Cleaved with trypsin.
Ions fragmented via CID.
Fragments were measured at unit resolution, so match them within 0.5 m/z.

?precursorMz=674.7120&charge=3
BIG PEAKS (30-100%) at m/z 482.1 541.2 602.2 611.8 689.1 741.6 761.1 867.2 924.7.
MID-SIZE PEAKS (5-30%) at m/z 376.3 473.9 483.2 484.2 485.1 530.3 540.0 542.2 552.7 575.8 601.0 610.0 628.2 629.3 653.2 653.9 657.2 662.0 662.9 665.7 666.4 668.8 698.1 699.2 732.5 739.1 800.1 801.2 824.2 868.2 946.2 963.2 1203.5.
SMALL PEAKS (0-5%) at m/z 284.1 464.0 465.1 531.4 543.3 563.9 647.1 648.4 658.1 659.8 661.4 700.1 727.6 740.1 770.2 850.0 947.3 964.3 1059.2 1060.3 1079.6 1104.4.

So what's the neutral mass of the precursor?
It comes to 2021.114 Da, via (m/z − 1.00728) × 3.

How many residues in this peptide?
Peptide length = 17 residues.

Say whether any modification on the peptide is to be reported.
Reportable modification: yes; a TMT 6/10/11-plex tag on the N-terminus.

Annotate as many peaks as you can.
484.2 [y4] | 541.2 [y5 +G] | 628.2 [y6 +S] | 800.1 [y8 +TA] | 482.1 [y9^2+ +Y] | 946.2 [b7] | 530.3 [b8^2+ +L] | 611.8 [b9^2+ +Y] | 662.0 [b10^2+ +T] | 698.1 [b11^2+ +A] | 741.6 [b12^2+ +S] | 924.7 [b16^2+] | 653.2 [b10-H2O^2+] | 668.8 [precursor-H2O^3+] | 485.1 [y4 isotope] | 542.2 [y5 isotope] | 629.3 [y6 isotope] | 947.3 [b7 isotope]

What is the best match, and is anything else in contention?
(+229.16)-VGNELGFLYTASGPLVR (confidence 0.99)